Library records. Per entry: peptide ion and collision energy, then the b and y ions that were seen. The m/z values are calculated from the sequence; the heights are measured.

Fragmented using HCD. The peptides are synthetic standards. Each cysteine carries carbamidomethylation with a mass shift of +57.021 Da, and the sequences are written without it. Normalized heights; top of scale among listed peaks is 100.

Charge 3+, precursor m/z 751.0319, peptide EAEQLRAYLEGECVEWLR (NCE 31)
<peaks>
- 175.119,47% = y1
- 201.087,15% = b2
- 288.203,33% = y2
- 399.709,3% = b7^2
- 431.716,18% = y6^2
- 474.282,56% = y3
- 481.241,4% = b8^2
- 537.783,3% = b9^2
- 589.269,2% = y9^2
- 603.325,100% = y4
- 702.393,66% = y5
- 727.373,15% = b6
- 798.410,15% = b7
- 840.912,13% = y13^2
- 862.424,82% = y6
- 897.454,17% = y14^2
- 961.474,55% = b8
- 961.483,55% = y15^2
- 991.467,18% = y7
- 1026.004,27% = y16^2
- 1048.488,72% = y8
- 1061.523,4% = y17^2
- 1074.558,27% = b9
- 1177.531,32% = y9
- 1203.600,18% = b10
- 1260.622,10% = b11
- 1290.615,10% = y10
- 1389.664,11% = b12
</peaks>

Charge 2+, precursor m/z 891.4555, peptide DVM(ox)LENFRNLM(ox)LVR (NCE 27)
<peaks>
- 175.119,81% = y1
- 274.187,4% = y2
- 362.138,21% = b3
- 387.271,9% = y3
- 475.222,7% = b4
- 534.307,5% = y4
- 589.827,36% = y9^2
- 604.265,8% = b5
- 624.806,5% = b10^2
- 698.323,11% = b11^2
- 710.890,6% = y11^2
- 761.434,7% = y6
- 833.942,100% = y13^2
</peaks>

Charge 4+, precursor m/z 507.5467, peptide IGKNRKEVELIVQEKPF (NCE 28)
<peaks>
- 166.086,36% = y1
- 171.113,2% = b2
- 263.139,20% = y2
- 324.671,4% = y5^2
- 374.205,9% = y6^2
- 389.900,5% = b10^3
- 391.234,5% = y3
- 427.594,3% = b11^3
- 460.617,1% = b12^3
- 463.283,2% = b8^2
- 520.277,14% = y4
- 527.804,16% = b9^2
- 584.346,100% = b10^2
- 640.888,94% = b11^2
- 648.335,25% = y5
- 690.422,12% = b12^2
- 747.404,12% = y6
- 1054.600,1% = b9
</peaks>

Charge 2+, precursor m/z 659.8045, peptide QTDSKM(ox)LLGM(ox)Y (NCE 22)
<peaks>
- 182.081,27% = y1
- 230.114,18% = b2
- 329.117,33% = y2
- 345.140,4% = b3
- 386.138,100% = y3
- 432.173,3% = b4
- 487.738,10% = y8^2
- 495.750,5% = b9^2
- 499.222,32% = y4
- 545.251,3% = y9^2
- 560.267,28% = b5
- 569.268,40% = b10^2
- 595.775,4% = y10^2
- 612.306,9% = y5
- 707.303,2% = b6
- 759.342,8% = y6
- 820.387,14% = b7
- 887.437,9% = y7
- 933.471,45% = b8
- 974.469,20% = y8
- 990.492,13% = b9
- 1089.495,34% = y9
- 1137.528,3% = b10
- 1190.543,9% = y10
</peaks>

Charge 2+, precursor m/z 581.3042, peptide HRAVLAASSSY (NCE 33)
<peaks>
- 182.081,96% = y1
- 269.113,100% = y2
- 289.182,14% = b5^2
- 294.167,7% = b2
- 324.701,65% = b6^2
- 356.145,8% = y3
- 360.219,98% = b7^2
- 403.735,43% = b8^2
- 443.177,6% = y4
- 447.251,15% = b9^2
- 464.273,22% = b4
- 490.767,7% = b10^2
- 514.214,3% = y5
- 577.357,36% = b5
- 648.394,77% = b6
- 719.431,88% = b7
- 806.463,50% = b8
- 893.495,32% = b9
- 980.527,19% = b10
- 1024.542,3% = y10
</peaks>

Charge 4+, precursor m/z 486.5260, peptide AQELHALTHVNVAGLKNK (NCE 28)
<peaks>
- 147.113,10% = y1
- 200.103,38% = b2
- 261.156,15% = y2
- 280.182,3% = y5^2
- 290.148,3% = b5^2
- 315.700,5% = y6^2
- 329.146,7% = b3
- 360.549,5% = y10^3
- 365.235,2% = y7^2
- 367.533,3% = b10^3
- 389.251,7% = y3
- 405.547,12% = b11^3
- 422.256,8% = y8^2
- 431.926,2% = y12^3
- 438.570,3% = b12^3
- 455.605,3% = y13^3
- 471.790,14% = y9^2
- 501.291,43% = y14^3
- 502.335,3% = y4
- 538.986,26% = y15^3
- 540.320,12% = y10^2
- 550.796,5% = b10^2
- 559.356,37% = y5
- 579.289,4% = b5
- 582.000,100% = y16^3
- 590.844,11% = y11^2
- 599.664,3% = b17^3
- 607.817,27% = b11^2
- 624.687,23% = y17^3
- 630.393,30% = y6
- 647.385,9% = y12^2
- 650.326,9% = b6
- 657.352,20% = b12^2
- 682.904,25% = y13^2
- 692.870,2% = b13^2
- 721.381,8% = b14^2
- 729.462,10% = y7
- 751.434,8% = y14^2
- 763.410,4% = b7
- 807.976,2% = y15^2
- 843.505,24% = y8
- 864.457,5% = b8
- 942.573,5% = y9
</peaks>

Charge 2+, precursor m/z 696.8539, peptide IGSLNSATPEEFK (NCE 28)
<peaks>
- 147.113,40% = y1
- 171.113,34% = b2
- 258.145,60% = b3
- 294.181,34% = y2
- 371.229,12% = b4
- 423.224,9% = y3
- 485.272,19% = b5
- 640.312,12% = y12^2
- 649.319,100% = y5
- 744.389,10% = b8
- 750.367,65% = y6
- 821.404,72% = y7
- 908.436,79% = y8
- 1022.479,96% = y9
- 1135.563,15% = y10
- 1222.595,14% = y11
- 1246.595,11% = b12
- 1279.616,27% = y12
</peaks>